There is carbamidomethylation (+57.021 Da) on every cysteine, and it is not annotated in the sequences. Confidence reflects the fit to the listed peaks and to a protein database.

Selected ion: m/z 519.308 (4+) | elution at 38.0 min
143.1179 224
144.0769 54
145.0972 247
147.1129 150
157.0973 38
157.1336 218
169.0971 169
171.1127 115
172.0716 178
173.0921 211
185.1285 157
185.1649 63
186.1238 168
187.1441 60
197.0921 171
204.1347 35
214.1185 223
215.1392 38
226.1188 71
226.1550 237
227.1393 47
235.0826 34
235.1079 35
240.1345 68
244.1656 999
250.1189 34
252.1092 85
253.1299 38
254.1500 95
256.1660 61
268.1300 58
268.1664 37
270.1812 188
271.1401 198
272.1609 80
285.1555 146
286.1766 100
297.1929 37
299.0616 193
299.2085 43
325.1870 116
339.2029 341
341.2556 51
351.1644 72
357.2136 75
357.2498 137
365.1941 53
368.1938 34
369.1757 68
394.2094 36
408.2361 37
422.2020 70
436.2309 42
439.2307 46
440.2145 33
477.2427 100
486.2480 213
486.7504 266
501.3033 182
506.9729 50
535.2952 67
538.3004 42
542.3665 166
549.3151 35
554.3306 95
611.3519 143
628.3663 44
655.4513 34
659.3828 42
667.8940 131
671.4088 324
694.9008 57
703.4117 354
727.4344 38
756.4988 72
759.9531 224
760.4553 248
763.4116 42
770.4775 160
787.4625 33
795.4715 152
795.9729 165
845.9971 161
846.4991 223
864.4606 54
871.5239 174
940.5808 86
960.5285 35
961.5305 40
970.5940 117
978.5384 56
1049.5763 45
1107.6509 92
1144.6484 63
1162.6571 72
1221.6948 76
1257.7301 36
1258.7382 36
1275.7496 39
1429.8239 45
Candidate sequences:
1. VNGLTALAINHVDTIGKLPK 99%
PTMs: none; Molecular formula: C93H160N26O27; Explained intensity: 51%; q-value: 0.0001; Protein: Adenylosuccinate synthetase (purA, A3DK09); Location: 320-339; Protein's organism: Acetivibrio thermocellus; Stretches of unproven order: V1-N2, G16-K17
Fragment annotation: y(1) = 147.1129 | a(2) = 186.1238 | b(2)-NH3 = 197.0921 | b(2) = 214.1185 | y(2)-H2O = 226.1550 | y(2)-NH3 = 227.1393 | y(2) = 244.1656 | b(3)-H2O = 253.1299 | int(GLT-H2O) = 254.1500 | int(ALA) = 256.1660 | int(LTA-H2O) = 268.1664 | b(3) = 271.1401 | int(GLT) = 272.1609 | int(NGL) = 285.1555 | int(LTA) = 286.1766 | int(IGK) = 299.2085 | int(TALA) = 357.2136 | y(3) = 357.2498 | int(INH) = 365.1941 | int(AINH) = 436.2309 | y(14) 3+ = 506.9729 | b(6)-H2O = 538.3004 | y(5) = 542.3665 | y(10) 2+ = 554.3306 | y(11) 2+ = 611.3519 | y(6) = 655.4513 | y(12)-NH3 2+ = 659.3828 | y(12) 2+ = 667.8940 | y(13)-NH3 2+ = 694.9008 | y(13) 2+ = 703.4117 | y(7) = 756.4988 | y(14) 2+ = 759.9531 | y(14) 2+ isotope = 760.4553 | y(15) 2+ = 795.4715 | y(15) 2+ isotope = 795.9729 | y(16) 2+ = 845.9971 | y(16) 2+ isotope = 846.4991 | y(8) = 871.5239 | y(9) = 970.5940 | y(10) = 1107.6509 | y(11) = 1221.6948

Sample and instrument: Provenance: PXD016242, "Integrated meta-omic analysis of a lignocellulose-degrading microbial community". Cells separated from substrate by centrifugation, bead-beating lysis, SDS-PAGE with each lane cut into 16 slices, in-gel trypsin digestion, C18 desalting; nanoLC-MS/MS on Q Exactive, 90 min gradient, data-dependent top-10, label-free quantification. Protease used: trypsin. The mass spectrometer used was Q Exactive, with HCD as the fragmentation method.